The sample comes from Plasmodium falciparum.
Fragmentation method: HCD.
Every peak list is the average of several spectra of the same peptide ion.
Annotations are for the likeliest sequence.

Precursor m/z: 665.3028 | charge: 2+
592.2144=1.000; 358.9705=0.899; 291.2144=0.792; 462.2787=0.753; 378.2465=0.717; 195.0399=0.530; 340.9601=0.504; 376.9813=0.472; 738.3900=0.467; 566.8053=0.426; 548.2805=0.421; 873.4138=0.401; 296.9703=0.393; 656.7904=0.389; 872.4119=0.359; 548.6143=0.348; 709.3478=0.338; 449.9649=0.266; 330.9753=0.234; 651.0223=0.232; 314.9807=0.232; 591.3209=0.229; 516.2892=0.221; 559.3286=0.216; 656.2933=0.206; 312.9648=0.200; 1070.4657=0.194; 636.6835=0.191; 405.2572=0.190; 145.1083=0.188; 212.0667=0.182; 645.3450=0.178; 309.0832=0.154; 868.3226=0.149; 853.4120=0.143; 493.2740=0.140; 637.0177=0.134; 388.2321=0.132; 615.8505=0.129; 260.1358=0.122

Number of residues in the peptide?
A total of 9 residues.

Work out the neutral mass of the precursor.
With 1.00728 as the proton mass, (m/z − 1.00728) × 2 = 1328.591 Da.

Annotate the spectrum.
291.21 y1, 405.26 y2, 462.28 y3, 591.32 y4, 738.39 y5, 853.41 y6, 1070.47 y8, 260.14 b1, 592.21 b4, 868.32 b6, 388.23 y2-NH3, 656.29 precursor-H2O²⁺, 656.79 precursor-NH3²⁺, 145.11 whole tag

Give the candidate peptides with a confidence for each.
(+144.10)-DGC(+57.02)DFEGNK(+144.10)
Probability: 0.99

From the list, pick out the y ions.
y1, y2, y3, y4, y5, y6 and y8.

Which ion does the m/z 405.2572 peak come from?
The ion y2 gives the peak at m/z 405.2572; it corresponds to the last 2 residues (NK), charge 1+.

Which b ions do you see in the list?
b1, b4 and b6.